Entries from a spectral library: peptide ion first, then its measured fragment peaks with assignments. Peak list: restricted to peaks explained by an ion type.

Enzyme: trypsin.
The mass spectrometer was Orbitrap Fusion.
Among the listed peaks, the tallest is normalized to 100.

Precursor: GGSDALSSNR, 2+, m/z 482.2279
115.050	5% b2
157.134	4% int(AL-28)
159.077	2% int(DA-28)
174.087	3% a3
175.118	7% y1
184.071	3% b3-18
185.128	2% int(AL)
187.070	4% int(DA)
202.082	11% b3
203.066	7% int(SD)
256.092	5% int(SDA-18)
274.103	8% int(SDA)
289.161	3% y2
299.098	18% b4-18
317.109	10% b4
360.152	3% a5
370.135	13% b5-18
376.193	21% y3
388.146	10% b5
416.200	5% y8-18(2+)
425.205	3% y8(2+)
445.213	3% y4-18
446.200	5% y4-17
463.225	100% y4
473.233	9% a6
501.231	4% b6
558.297	3% y5-18
559.288	3% y5-17
576.309	68% y5
629.335	3% y6-18
647.345	35% y6
762.371	18% y7
849.409	3% y8
Posterior probability: 99%

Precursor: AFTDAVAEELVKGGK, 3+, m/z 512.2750
129.102	13% y1-18
143.117	8% int(AV-28)
147.113	4% y1
171.112	6% int(AV)
187.071	5% int(DA)
189.087	5% int(TD-28)
191.118	100% a2
201.087	6% int(AE)
217.082	22% int(TD)
219.113	32% b2
221.128	4% int(FT-28)
249.124	4% int(FT)
261.156	21% y3
286.140	6% int(DAV)
288.119	45% int(TDA)
301.205	4% y6(2+)
320.160	6% b3
330.129	4% int(AEE)
356.721	4% y7-18(2+)
371.241	4% y4-18
387.188	10% int(TDAV)
389.251	23% y4
421.242	5% y8-18(2+)
430.247	3% y8(2+)
435.187	4% b4
443.214	4% int(AEEL)
465.767	25% y9(2+)
488.213	4% b5-18
488.319	19% y5
506.271	18% p-18(3+)
515.301	22% y10(2+)
550.820	32% y11(2+)
587.282	9% b6-18
601.403	17% y6
608.333	28% y12(2+)
649.854	6% y13-18(2+)
658.320	6% b7-18
658.857	74% y13(2+)
712.430	4% y7-18
723.388	7% y14-18(2+)
730.445	27% y7
732.394	8% y14(2+)
787.363	3% b8-18
841.474	6% y8-18
859.487	34% y8
912.509	5% y9-18
916.404	5% b9-18
930.523	79% y9
1029.588	15% y10
1100.627	8% y11
Posterior probability: 99%

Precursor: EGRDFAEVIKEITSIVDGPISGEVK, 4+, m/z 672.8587
173.128	8% int(SI-28)
201.125	7% int(SI)
246.183	10% y2
365.212	32% y7(2+)
393.721	9% y8(2+)
432.246	18% y4
519.280	43% y5
632.362	14% y6
637.829	8% b11(2+)
694.370	13% b12(2+)
729.415	52% y7
735.885	10% b13-18(2+)
744.891	13% b13(2+)
779.402	35% b14-18(2+)
786.436	57% y8
788.409	52% b14(2+)
805.348	22% b7
835.940	15% b15-18(2+)
836.435	17% b15-17(2+)
844.944	33% b15(2+)
883.452	21% y9-18
901.463	100% y9
904.419	35% b8
951.998	14% b17(2+)
982.521	13% y10-18
999.487	11% b9-18
1000.524	24% y10
1017.503	63% b9
1145.605	11% b10
Posterior probability: 99%

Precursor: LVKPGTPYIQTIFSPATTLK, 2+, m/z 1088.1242
185.164	11% a2
260.197	10% y2
361.242	12% y3
384.224	12% int(KPGT)
596.378	15% b6
630.386	25% y6
717.427	16% y7
864.487	21% y8
909.001	11% y17-18(2+)
918.006	100% y17(2+)
973.535	13% y18-17(2+)
982.052	76% y18(2+)
1079.122	24% p-18(2+)
1079.621	57% p-17(2+)
1206.679	27% y11
1579.883	40% y14
1580.873	49% y14 iso1
1834.997	51% y17
Posterior probability: 99%

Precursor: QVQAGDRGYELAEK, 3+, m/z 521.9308
136.075	16% Y immonium
147.112	14% y1
200.138	13% a2
210.123	7% b2-18
211.107	7% b2-17
228.133	6% b2
258.143	8% y2-18
276.155	7% y2
338.181	4% b3-18
339.165	18% b3-17
347.191	6% y3
460.275	7% y4
483.255	4% y8(2+)
515.926	100% p-18(3+)
540.767	3% y9(2+)
543.751	10% b10-18(2+)
560.276	4% y10-18(2+)
569.280	41% y10(2+)
600.296	11% b11-18(2+)
604.799	68% y11(2+)
635.812	11% b12-18(2+)
659.823	9% y12-18(2+)
660.315	41% y12-17(2+)
668.828	48% y12(2+)
700.333	15% b13-18(2+)
718.361	9% y13(2+)
809.409	5% y7
Posterior probability: 99%

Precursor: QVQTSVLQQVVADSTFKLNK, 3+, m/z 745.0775
200.139	65% a2
210.124	12% b2-18
211.107	17% b2-17
228.134	32% b2
242.150	18% int(LQ)
257.124	19% int(QQ)
261.156	15% y2
338.183	10% b3-18
339.167	48% b3-17
356.191	10% b3
370.209	21% int(LQQ)
374.239	18% y3
440.213	21% b4-17
502.333	12% y4
512.276	17% y9(2+)
561.811	12% y10(2+)
611.347	12% y11(2+)
625.330	42% b6-18
649.405	11% y5
730.398	11% y13-18(2+)
730.896	24% y13-17(2+)
738.412	27% b7-18
739.076	64% p-18(3+)
795.947	49% y14(2+)
837.485	41% y7
845.473	29% y15(2+)
866.471	24% b8-18
867.461	16% b8-17
888.995	49% y16(2+)
939.520	74% y17(2+)
952.514	54% y8
994.531	39% b9-18
1003.547	43% y18(2+)
1023.548	91% y9
1093.602	14% b10-18
1105.595	13% y10-17
1122.616	100% y10
1221.684	30% y11
1349.738	26% y12
Posterior probability: 99%